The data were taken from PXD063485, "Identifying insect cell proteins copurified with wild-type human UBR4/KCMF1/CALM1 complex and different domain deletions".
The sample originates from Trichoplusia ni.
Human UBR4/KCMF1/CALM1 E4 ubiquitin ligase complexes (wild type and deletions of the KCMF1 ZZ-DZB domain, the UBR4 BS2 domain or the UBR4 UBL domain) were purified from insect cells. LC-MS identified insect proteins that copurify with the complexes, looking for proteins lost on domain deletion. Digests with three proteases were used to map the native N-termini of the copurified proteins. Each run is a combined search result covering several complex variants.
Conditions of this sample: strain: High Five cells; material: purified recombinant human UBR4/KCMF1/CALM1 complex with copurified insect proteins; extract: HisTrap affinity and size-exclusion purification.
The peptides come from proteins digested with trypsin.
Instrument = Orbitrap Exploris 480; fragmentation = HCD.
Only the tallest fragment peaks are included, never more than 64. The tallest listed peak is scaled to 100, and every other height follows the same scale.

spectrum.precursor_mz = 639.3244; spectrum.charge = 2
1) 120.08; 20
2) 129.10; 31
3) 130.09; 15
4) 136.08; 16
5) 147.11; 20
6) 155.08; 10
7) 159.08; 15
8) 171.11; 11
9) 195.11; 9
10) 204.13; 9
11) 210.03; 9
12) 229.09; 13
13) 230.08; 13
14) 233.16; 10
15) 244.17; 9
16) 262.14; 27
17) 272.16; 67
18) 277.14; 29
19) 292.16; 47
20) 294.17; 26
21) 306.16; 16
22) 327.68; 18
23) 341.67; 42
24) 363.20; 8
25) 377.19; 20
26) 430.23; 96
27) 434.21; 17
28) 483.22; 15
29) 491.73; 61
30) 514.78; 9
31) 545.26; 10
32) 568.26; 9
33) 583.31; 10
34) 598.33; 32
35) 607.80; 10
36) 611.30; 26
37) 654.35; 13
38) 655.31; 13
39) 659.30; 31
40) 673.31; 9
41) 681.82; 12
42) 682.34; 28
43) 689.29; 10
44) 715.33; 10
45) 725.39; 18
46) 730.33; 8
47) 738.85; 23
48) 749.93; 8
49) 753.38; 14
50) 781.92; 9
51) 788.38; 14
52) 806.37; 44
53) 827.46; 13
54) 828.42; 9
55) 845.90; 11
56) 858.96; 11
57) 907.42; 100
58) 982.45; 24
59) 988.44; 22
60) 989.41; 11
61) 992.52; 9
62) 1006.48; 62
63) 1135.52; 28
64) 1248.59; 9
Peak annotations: F immonium at 120.08, y1-18 at 129.10, y1-17 at 130.09, y1 at 147.11, b2 at 159.08, a3 at 244.17, y2 at 262.14, b3 at 272.16, y4 at 430.23, y5 at 545.26, y6 at 659.30, y7 at 806.37, y8 at 907.42, y9 at 1006.48
Candidate sequences: {"TGIVTFNDPADK": 0.99}
Modifications: none
Formula: C56H88N14O20
Monoisotopic mass: 1276.6299 Da
Precursor error: +3.4 ppm
Neutral mass: 1276.634 Da